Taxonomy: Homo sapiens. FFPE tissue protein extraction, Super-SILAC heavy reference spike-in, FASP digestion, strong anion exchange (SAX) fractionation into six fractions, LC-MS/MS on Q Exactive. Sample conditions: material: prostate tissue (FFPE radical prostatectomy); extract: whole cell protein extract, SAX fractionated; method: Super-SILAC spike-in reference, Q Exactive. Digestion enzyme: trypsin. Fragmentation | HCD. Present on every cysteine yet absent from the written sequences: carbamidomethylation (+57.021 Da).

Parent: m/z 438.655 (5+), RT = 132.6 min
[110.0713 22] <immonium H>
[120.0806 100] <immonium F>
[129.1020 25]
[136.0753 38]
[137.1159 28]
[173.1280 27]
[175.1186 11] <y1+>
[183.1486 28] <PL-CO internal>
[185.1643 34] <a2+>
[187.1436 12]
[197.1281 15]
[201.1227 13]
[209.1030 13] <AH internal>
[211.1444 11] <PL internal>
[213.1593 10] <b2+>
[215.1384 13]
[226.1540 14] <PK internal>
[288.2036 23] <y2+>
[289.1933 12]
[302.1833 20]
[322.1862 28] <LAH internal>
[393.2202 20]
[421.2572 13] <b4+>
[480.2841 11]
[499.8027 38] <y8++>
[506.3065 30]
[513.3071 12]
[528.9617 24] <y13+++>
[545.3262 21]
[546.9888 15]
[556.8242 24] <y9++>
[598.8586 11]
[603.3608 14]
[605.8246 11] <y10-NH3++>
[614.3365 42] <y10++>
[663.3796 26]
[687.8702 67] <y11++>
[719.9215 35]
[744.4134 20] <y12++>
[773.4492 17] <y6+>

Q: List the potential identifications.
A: VLAHLAPLFDNPKLDKELR, very high

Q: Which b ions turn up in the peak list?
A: b2 and b4.